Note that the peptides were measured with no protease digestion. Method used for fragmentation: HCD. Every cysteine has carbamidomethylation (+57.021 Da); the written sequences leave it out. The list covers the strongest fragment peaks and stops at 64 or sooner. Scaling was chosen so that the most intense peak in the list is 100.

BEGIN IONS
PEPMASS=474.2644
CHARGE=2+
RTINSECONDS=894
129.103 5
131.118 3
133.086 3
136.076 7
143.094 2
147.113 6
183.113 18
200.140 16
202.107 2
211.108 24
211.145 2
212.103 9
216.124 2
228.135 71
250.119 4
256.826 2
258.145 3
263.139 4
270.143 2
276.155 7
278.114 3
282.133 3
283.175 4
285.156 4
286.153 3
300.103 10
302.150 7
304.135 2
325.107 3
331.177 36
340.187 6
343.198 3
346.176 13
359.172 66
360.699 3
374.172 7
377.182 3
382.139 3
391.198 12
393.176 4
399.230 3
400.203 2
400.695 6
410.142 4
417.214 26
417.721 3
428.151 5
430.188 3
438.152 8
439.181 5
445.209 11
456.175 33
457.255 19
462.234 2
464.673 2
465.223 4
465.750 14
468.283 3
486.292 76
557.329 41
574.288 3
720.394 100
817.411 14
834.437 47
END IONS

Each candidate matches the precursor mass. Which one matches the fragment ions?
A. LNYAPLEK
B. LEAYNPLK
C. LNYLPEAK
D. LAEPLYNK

Candidate A.

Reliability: high
Interpreted peaks:
| m/z | ion |
|---|---|
| 129.10 | y1-18 |
| 136.08 | Y immonium |
| 147.11 | y1 |
| 200.14 | a2 |
| 211.11 | b2-17 |
| 211.15 | PL internal |
| 228.14 | b2 |
| 250.12 | NY-28 internal |
| 258.15 | y2-18 |
| 276.16 | y2 |
| 278.11 | NY internal |
| 340.19 | PLE internal |
| 360.70 | y6^2+ |
| 374.17 | b3-17 |
| 391.20 | b3 |
| 417.72 | y7^2+ |
| 445.21 | b4-17 |
| 462.23 | b4 |
| 465.75 | precursor-17^2+ |
| 468.28 | y4-18 |
| 486.29 | y4 |
| 557.33 | y5 |
| 720.39 | y6 |
| 817.41 | y7-17 |
| 834.44 | y7 |